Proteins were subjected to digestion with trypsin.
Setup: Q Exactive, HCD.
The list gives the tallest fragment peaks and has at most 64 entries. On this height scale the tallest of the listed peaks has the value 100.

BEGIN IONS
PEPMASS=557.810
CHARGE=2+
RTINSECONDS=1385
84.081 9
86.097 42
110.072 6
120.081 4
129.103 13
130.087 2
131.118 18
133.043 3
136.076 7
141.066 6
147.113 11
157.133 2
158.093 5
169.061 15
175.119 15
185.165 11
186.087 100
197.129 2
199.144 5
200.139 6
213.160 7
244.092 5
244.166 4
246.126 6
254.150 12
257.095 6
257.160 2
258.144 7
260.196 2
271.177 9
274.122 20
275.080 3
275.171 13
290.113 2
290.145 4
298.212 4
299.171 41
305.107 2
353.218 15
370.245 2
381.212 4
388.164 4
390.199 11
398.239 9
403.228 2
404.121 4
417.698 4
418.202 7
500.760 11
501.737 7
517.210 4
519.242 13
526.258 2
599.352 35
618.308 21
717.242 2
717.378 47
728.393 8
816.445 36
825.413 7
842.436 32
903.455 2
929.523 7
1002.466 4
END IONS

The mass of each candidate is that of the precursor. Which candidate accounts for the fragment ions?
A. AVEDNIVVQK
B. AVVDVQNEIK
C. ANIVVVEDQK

Choose C, ANIVVVEDQK.

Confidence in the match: very high, 99%
Labelled peaks: 84.08: K-NH3 immonium; 86.10: L/I immonium; 129.10: y1-H2O; 130.09: y1-NH3; 147.11: y1; 158.09: a2; 169.06: b2-NH3; 185.17: internal-IV-CO; 186.09: b2; 199.14: internal-VV; 213.16: internal-IV; 244.09: internal-DQ; 257.16: y2-H2O; 258.14: y2-NH3; 271.18: a3; 275.17: y2; 298.21: internal-VVV; 299.17: b3; 370.25: a4; 381.21: b4-NH3; 390.20: y3; 398.24: b4; 519.24: y4; 618.31: y5; 717.38: y6; 816.45: y7; 929.52: y8